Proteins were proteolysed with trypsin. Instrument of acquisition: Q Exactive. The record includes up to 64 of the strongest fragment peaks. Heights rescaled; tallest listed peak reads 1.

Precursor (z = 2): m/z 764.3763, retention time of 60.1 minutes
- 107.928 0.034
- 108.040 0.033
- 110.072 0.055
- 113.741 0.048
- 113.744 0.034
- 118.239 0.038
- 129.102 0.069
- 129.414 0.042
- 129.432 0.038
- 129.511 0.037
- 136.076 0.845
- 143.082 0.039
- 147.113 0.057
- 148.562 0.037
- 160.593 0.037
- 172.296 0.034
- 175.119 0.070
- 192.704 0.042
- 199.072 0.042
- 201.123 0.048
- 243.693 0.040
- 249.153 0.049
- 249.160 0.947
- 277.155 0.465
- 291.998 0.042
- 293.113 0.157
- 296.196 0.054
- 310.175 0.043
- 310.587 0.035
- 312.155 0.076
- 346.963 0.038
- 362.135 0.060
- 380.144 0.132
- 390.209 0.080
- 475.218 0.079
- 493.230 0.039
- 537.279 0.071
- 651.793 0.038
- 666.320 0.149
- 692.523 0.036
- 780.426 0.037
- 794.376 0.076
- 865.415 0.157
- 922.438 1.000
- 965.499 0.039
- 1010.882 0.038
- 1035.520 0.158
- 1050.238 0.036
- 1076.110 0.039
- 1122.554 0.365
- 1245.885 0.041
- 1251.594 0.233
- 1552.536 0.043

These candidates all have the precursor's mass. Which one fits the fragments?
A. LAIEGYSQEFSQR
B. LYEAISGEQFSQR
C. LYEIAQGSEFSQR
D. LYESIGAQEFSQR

Candidate D.

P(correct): 99%
Labelled peaks: 136.076: Y immonium, 175.119: y1, 201.123: int SI, 249.160: a2, 277.155: b2, 293.113: int YE, 362.135: int YES-H2O, 380.144: int YES, 390.209: y3, 475.218: b4-H2O, 493.230: b4, 537.279: y4, 666.320: y5, 794.376: y6, 865.415: y7, 922.438: y8, 1035.520: y9, 1122.554: y10, 1251.594: y11